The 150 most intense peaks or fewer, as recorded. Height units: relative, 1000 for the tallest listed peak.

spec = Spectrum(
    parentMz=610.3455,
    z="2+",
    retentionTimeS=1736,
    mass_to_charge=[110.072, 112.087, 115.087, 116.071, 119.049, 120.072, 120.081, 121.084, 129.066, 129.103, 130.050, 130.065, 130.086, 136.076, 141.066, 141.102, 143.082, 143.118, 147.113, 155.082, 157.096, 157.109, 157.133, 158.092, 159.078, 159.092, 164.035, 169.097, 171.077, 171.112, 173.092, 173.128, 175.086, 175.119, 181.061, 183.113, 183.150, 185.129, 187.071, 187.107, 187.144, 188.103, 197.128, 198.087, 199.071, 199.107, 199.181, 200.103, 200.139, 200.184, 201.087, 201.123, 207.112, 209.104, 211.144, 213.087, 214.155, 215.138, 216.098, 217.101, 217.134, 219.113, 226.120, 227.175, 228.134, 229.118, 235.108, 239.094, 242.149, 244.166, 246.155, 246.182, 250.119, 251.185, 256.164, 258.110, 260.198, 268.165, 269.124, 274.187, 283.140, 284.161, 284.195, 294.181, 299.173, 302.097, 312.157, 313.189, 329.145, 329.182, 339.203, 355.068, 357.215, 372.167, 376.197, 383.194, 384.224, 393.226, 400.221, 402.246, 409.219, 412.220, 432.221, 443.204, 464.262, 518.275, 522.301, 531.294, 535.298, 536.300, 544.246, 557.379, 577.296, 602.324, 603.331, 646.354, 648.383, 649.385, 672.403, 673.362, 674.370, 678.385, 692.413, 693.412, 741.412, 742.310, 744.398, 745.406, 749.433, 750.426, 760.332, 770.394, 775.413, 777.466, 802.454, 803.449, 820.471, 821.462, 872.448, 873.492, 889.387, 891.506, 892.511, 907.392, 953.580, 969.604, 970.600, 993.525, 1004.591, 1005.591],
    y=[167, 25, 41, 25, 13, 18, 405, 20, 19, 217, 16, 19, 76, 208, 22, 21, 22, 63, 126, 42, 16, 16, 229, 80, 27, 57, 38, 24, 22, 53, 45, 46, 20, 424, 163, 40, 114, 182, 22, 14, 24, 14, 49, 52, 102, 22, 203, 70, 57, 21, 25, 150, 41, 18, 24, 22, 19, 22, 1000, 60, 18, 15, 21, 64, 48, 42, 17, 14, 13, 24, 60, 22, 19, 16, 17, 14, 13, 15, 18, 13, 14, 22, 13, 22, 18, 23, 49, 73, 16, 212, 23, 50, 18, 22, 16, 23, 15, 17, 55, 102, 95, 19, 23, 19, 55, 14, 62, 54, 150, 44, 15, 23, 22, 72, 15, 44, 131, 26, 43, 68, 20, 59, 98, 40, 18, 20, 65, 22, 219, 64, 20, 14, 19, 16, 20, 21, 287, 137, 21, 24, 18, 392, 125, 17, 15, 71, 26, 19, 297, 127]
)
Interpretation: SQLAATIAAFAR (secure)
Monoisotopic mass: 1218.6721 Da
Precursor mass error: +3.6 ppm
Peak labels:
y1 175.12
y2 246.16
y3 393.23
y4 464.26
y5 535.30
y6 648.38
y7 749.43
y8 820.47
y9 891.51
y10 1004.59
b2 216.10
b3 329.18
b4 400.22
y1-H2O 157.11
y1-NH3 158.09
y3-NH3 376.20
y5-NH3 518.28
y8-H2O 802.45
y8-NH3 803.45
y9-H2O 873.49
b2-H2O 198.09
b2-NH3 199.07
b3-NH3 312.16
b4-NH3 383.19
a2 188.10
AA-CO internal 115.09
AA internal 143.08
AT-H2O internal 155.08
LA-CO internal 157.13
AT internal 173.09
LA internal 185.13
TI-CO internal 187.14
TI-H2O internal 197.13
QL-CO internal 214.16
TI internal 215.14
AF internal 219.11
QL internal 242.15
LAA internal 256.16
QLA internal 313.19
LAAT internal 357.22
QLAA internal 384.22
R-NH3 immonium 112.09
F immonium 120.08
F immonium isotope 121.08
b2 isotope 217.10
y5 isotope 536.30
y6 isotope 649.39
y9 isotope 892.51
y10 isotope 1005.59

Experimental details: Proteolytic enzyme: trypsin. Instrument used: Q Exactive.